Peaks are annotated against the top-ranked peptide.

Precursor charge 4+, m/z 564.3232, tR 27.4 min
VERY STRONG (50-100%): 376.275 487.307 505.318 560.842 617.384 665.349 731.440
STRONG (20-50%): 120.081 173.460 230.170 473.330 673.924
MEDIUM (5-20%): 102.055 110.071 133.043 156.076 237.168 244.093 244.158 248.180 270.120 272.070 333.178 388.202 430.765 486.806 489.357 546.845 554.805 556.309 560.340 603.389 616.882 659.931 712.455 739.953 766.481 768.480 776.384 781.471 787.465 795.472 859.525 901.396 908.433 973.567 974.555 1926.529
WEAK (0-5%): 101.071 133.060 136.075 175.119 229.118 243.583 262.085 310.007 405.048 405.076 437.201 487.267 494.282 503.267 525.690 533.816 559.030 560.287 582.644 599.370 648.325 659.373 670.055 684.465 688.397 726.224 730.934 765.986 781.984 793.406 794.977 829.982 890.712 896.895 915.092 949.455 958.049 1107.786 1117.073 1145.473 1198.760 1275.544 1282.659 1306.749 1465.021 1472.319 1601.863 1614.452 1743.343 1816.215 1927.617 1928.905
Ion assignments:
* 101.071 = imm Q
* 102.055 = imm E
* 120.081 = imm F
* 133.043 = imm C(cam)
* 229.118 = internal LD
* 230.170 = whole tag
* 244.093 = internal DQ
* 244.158 = y2-18(2+)
* 333.178 = y3(2+)
* 376.275 = y1
* 388.202 = y4-18(2+)
* 430.765 = b4(2+)
* 487.307 = b5(2+)
* 503.267 = b3
* 505.318 = y2
* 560.842 = b6(2+)
* 617.384 = b7(2+)
* 648.325 = y3-17
* 665.349 = y3
* 673.924 = b8(2+)
* 731.440 = b9(2+)
* 776.384 = y4-17
* 793.406 = y4
* 795.472 = b10(2+)
* 908.433 = y5
Peptide: (tmt)-ASDK(tmt)LFLLDQC(cam)EK(tmt)
Estimated confidence: 0.99
Formula: C92[13C]12H171N20[15N]3O29S
Theoretical neutral mass: 2253.2647 Da
Cleavages seen: 10 of 12
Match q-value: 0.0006
From protein: Coiled-coil domain-containing protein 81 (CCDC81, Q6ZN84)
Measured neutral mass: 2253.264 Da

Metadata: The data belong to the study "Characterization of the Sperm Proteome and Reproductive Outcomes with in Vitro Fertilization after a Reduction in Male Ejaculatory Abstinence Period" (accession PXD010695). The sample is from Homo sapiens. The proteins underwent trypsin digestion. Tandem mass spectra were obtained on Orbitrap Fusion by means of HCD fragmentation.